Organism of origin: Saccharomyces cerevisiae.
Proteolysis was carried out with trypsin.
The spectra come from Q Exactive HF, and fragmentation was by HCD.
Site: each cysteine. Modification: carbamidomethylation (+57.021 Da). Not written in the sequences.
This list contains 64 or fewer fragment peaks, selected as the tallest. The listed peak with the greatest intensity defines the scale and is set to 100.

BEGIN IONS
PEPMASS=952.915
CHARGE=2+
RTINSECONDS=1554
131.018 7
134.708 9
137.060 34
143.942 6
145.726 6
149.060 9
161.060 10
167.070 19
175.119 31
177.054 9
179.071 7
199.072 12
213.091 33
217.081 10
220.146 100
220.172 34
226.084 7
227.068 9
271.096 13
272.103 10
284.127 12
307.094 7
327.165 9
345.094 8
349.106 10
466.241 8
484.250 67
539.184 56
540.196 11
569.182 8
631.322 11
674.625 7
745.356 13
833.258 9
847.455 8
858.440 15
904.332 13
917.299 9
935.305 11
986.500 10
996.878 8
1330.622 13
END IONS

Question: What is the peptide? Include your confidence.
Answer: ESENDSEQQLNFPPDR
Confidence: 99%

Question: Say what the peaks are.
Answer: 175.119 [y1], 199.072 [b2-H2O], 217.081 [b2], 466.241 [y4-H2O], 484.250 [y4], 631.322 [y5], 745.356 [y6], 858.440 [y7], 986.500 [y8], 1330.622 [y11]

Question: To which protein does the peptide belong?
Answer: General negative regulator of transcription subunit 5 (NOT5, Q12514), residues 317 to 332.

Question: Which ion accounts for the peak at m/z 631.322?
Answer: m/z 631.322 is due to y5, that is, the last 5 residues (FPPDR), charge 1+.